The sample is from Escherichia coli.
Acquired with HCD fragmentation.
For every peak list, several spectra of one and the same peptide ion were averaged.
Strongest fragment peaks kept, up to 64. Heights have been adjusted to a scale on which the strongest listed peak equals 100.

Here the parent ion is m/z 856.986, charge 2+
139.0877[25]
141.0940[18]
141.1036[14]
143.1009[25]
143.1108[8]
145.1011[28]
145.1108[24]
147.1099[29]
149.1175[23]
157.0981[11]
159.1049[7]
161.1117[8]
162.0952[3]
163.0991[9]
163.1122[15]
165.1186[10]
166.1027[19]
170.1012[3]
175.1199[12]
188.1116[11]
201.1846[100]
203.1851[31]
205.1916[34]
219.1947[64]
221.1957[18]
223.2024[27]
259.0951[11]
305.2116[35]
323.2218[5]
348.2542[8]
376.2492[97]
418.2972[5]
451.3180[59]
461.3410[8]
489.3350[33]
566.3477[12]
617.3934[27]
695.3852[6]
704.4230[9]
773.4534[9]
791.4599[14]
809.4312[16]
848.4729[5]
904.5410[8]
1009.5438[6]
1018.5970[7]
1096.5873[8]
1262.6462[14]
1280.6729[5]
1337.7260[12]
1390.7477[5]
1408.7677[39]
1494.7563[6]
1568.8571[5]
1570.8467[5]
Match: (+304.21)-ALQSSINEDK(+304.21)
Match probability: 99%
Modified residues: an iTRAQ 8-plex tag on the N-terminus and an iTRAQ 8-plex tag on K10
Elemental formula: C59[13C]14H125N19[15N]2O25
Theoretical neutral mass: 1711.9566 Da
Intensity explained: 37%
Protein match: UPF0352 protein YejL (yejL, P0AD24)
Protein's organism: Escherichia coli
Peak annotations:
139.0877[25] <?>
141.0940[18] <?>
141.1036[14] <?>
143.1009[25] <?>
143.1108[8] <?>
145.1011[28] <?>
145.1108[24] <?>
147.1099[29] <?>
149.1175[23] <?>
157.0981[11] <?>
159.1049[7] <?>
161.1117[8] <?>
162.0952[3] <?>
163.0991[9] <?>
163.1122[15] <?>
165.1186[10] <?>
166.1027[19] <?>
170.1012[3] <?>
175.1199[12] <?>
188.1116[11] <?>
201.1846[100] <?>
203.1851[31] <?>
205.1916[34] <?>
219.1947[64] <?>
221.1957[18] <?>
223.2024[27] <?>
259.0951[11] <?>
305.2116[35] <whole tag>
323.2218[5] <?>
348.2542[8] <a1>
376.2492[97] <b1>
418.2972[5] <?>
451.3180[59] <y1>
461.3410[8] <a2>
489.3350[33] <b2>
566.3477[12] <y2>
617.3934[27] <b3>
695.3852[6] <y3>
704.4230[9] <b4>
773.4534[9] <b5-H2O>
791.4599[14] <b5>
809.4312[16] <y4>
848.4729[5] <prec-NH3++>
904.5410[8] <b6>
1009.5438[6] <y6>
1018.5970[7] <b7>
1096.5873[8] <y7>
1262.6462[14] <b9>
1280.6729[5] <?>
1337.7260[12] <y9>
1390.7477[5] <?>
1408.7677[39] <?>
1494.7563[6] <?>
1568.8571[5] <?>
1570.8467[5] <?>